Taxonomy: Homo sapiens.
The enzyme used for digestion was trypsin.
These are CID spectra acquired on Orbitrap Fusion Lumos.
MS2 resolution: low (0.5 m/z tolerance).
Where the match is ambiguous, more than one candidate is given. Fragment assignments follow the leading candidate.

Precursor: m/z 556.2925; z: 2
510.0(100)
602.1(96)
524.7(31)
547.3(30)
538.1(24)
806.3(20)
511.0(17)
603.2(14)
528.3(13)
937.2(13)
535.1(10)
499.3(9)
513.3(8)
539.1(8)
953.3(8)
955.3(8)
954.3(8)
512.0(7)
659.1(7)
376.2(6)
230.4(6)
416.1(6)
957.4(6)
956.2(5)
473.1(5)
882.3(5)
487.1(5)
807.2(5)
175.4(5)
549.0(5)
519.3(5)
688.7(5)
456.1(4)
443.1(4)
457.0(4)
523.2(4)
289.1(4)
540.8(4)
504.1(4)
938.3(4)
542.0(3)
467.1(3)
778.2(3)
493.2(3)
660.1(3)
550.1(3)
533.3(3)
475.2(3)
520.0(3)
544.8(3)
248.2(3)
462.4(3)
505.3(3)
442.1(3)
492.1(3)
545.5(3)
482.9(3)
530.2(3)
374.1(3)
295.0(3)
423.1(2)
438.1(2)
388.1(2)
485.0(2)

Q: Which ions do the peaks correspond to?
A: 510.0 is y4, 374.1 is b2, 487.1 is b3, 602.1 is b4, 659.1 is b5, 806.3 is b6, 937.2 is b7, 492.1 is y4-18, 547.3 is precursor-18^2, 511.0 is y4 iso1, 603.2 is b4 iso1, 660.1 is b5 iso1, 938.3 is b7 iso1

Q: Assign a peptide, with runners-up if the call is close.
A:
#1 [TMT6plex]-GSLDGFMR 0.98

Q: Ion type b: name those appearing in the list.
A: b2, b3, b4, b5, b6 and b7.

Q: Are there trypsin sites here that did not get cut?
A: None were missed.